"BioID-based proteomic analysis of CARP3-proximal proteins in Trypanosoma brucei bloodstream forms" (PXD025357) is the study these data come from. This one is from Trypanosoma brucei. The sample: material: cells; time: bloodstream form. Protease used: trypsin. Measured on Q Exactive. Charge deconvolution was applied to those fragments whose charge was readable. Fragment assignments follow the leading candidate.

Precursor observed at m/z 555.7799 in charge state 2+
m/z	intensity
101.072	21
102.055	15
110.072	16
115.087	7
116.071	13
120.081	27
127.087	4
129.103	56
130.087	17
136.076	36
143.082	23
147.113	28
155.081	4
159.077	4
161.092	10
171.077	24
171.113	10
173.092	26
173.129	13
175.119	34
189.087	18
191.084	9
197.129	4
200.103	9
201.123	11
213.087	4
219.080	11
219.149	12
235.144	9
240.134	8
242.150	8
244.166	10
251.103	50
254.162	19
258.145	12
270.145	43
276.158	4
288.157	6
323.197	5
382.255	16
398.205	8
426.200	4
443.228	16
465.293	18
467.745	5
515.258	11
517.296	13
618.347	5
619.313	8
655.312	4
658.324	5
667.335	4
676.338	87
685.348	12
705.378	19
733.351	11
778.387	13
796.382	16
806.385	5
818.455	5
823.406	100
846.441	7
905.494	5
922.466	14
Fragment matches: 823.41 = y7, 676.34 = y6, 270.15 = b3-H2O, 175.12 = y1, 120.08 = F immonium, 171.08 = b2-H2O, 101.07 = Q immonium, 189.09 = b2, 922.47 = y8, 161.09 = a2, 619.31 = y5, 288.16 = b3, 658.32 = y6-H2O, 806.39 = y7-NH3
Leading candidate: STVFGTQTNR 99%
PTMs: none; Elemental formula: C46H75N15O17; Monoisotopic mass: 1109.5465 Da; Mass error: -1.2 ppm; Matched intensity: 38%; Backbone bonds with an ion: 5 of 9; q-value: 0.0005; Source protein: Uncharacterized protein (Tb11.01.7450, Q381K6); Position in protein: 649-658; Species: Trypanosoma brucei; Neutral mass: 1109.545 Da; Stretches of unproven order: S1-T2, T6-N9